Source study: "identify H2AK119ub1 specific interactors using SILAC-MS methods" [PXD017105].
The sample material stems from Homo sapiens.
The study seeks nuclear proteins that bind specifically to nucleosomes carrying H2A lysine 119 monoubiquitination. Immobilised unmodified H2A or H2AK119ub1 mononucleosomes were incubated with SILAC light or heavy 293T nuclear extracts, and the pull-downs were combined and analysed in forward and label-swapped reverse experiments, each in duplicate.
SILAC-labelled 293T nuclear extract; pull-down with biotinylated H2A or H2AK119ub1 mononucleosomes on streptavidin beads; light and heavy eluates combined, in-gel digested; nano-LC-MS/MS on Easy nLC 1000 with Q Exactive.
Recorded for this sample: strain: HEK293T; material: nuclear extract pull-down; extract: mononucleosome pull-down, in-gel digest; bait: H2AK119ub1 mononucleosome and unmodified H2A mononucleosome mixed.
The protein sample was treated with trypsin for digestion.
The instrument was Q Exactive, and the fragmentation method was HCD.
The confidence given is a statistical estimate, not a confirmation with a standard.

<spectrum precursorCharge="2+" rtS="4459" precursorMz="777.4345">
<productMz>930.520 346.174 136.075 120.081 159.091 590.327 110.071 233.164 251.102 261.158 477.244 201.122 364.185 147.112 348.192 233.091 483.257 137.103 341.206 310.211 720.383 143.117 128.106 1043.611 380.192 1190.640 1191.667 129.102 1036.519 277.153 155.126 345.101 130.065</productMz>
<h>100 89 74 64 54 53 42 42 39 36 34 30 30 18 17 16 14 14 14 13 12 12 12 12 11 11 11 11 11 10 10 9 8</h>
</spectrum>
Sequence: YSLFLPLHELWK(+8)
Chance of being right: 99%
Could also be: none
PTMs: a heavy SILAC label on K12
Formula: C72[13C]6H112N14[15N]2O17
Error: +0.7 ppm
Matched intensity: 83%
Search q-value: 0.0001
Organism: Homo sapiens
Observed mass: 1552.854 Da
Annotated peaks: 155.13 is y1; 341.21 is y2; 720.38 is y5; 930.52 is y7; 1043.61 is y8; 251.10 is b2; 364.19 is b3; 233.09 is b2-H2O; 346.17 is b3-H2O; 201.12 is internal SL; 233.16 is internal LF-CO; 261.16 is internal LF; 348.19 is internal SLF; 380.19 is internal LHE; 477.24 is internal PLHE; 590.33 is internal PLHEL; 110.07 is immonium H; 120.08 is immonium F; 136.08 is immonium Y; 159.09 is immonium W